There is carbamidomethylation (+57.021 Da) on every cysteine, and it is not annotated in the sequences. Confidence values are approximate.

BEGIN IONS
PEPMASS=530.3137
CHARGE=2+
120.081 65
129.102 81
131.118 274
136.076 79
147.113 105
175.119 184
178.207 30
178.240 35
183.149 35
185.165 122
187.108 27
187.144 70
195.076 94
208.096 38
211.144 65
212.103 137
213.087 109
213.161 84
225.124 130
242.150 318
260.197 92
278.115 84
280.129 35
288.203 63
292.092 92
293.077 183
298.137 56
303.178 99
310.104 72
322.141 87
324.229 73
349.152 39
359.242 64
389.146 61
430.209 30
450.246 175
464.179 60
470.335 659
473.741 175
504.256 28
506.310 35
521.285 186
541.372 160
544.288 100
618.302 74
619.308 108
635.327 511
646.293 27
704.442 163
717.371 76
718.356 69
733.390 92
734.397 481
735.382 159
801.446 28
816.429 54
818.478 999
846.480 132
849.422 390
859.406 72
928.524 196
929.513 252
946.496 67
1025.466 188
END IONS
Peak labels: [(147.113, "y1 +K"), (260.197, "y2 +I"), (470.335, "y4 +PL"), (541.372, "y5 +A"), (704.442, "y6 +Y"), (818.478, "y7 +N"), (242.150, "b2 +LQ"), (129.102, "y1-H2O"), (801.446, "y7-NH3"), (929.513, "y8-NH3"), (225.124, "b2-NH3"), (324.229, "internal-PLI"), (349.152, "internal-NYA"), (136.076, "Y immonium")]
Assignment: LQNYAPLIK, 99%
PTMs: none
Chemical formula: C50H82N12O13
Monoisotopic mass: 1058.6124 Da
Error: +0.4 ppm
Bonds covered: 6 of 8
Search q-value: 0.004
Order taken from the database: L1-Q2, P6-L7

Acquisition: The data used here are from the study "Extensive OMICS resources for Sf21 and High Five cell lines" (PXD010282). Species listed for the study: Spodoptera frugiperda and Trichoplusia ni. Proteins were cut into peptides with trypsin. Multiply charged fragments may be listed at their singly charged m/z, since the data were charge-deconvoluted.